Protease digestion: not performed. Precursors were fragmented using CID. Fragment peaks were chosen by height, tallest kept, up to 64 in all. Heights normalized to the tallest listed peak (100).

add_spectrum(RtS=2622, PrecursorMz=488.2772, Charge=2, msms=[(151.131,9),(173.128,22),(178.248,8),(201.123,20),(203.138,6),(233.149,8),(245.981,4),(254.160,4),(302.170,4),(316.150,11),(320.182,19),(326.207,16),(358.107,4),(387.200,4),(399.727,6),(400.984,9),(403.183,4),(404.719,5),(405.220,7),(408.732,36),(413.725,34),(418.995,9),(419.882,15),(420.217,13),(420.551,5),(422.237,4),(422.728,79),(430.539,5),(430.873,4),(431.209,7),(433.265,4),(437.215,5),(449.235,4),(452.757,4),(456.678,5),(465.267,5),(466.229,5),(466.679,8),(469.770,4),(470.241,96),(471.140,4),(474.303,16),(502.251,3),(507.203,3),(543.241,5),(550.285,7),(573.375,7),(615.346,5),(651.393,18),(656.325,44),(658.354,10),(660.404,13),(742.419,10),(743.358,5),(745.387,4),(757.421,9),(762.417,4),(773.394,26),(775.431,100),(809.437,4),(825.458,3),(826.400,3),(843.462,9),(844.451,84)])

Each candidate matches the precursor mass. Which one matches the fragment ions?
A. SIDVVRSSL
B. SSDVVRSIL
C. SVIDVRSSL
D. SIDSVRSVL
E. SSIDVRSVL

Result: D, SIDSVRSVL.

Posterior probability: 99%
Annotation: 474.30 = y(4) | 573.38 = y(5) +V | 660.40 = y(6) +S | 775.43 = y(7) +D | 201.12 = b(2) +SI | 316.15 = b(3) +D | 403.18 = b(4) +S | 502.25 = b(5) +V | 658.35 = b(6) +R | 745.39 = b(7) +S | 844.45 = b(8) +V | 422.73 = b(8)(2+) | 757.42 = y(7)-H2O | 413.73 = b(8)-H2O(2+) | 173.13 = a(2)